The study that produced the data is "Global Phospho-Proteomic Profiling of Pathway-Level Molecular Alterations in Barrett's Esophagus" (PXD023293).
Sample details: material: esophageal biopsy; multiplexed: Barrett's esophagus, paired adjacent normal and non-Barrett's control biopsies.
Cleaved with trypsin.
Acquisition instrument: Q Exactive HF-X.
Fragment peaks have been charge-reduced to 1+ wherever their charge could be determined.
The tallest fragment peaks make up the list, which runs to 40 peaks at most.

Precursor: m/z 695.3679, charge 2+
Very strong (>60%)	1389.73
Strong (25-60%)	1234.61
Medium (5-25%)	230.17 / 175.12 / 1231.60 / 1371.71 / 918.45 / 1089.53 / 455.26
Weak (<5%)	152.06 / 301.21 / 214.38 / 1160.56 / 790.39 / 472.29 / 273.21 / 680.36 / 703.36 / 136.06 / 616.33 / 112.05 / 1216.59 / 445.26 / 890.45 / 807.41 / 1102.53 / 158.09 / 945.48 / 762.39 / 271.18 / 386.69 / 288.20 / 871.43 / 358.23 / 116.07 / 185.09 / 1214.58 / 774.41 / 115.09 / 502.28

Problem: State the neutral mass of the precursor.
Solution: With 1.00728 as the proton mass, (m/z − 1.00728) × 2 = 1388.721 Da.

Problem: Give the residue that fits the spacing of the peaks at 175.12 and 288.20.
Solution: Gap of 113.08 observed, consistent with residue mass 113.08 for leucine or isoleucine (L/I).

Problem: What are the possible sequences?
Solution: [+229.1629]-AGSGNSSQPSLR
Posterior probability: 0.99

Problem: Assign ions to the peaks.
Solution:
  1389.73 parent
  230.17 tag ion
  175.12 y1
  918.45 b8
  1089.53 y11
  455.26 y4-NH3
  301.21 b1
  790.39 b7
  472.29 y4
  273.21 a1
  703.36 b6
  616.33 b5
  445.26 b3
  890.45 a8
  1102.53 b10
  158.09 y1-NH3
  945.48 y9
  762.39 a7
  271.18 y2-NH3
  288.20 y2
  871.43 y8-NH3
  358.23 b2
  774.41 y7
  502.28 b4

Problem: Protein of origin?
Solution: Protein SPT2 homolog (SPTY2D1, Q68D10), residues 290 to 301.

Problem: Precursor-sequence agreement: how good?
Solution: The calculated m/z comes out at 695.3678, for an error of +0.1 ppm.

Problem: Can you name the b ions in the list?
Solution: b1, b2, b3, b4, b5, b6, b7, b8 and b10.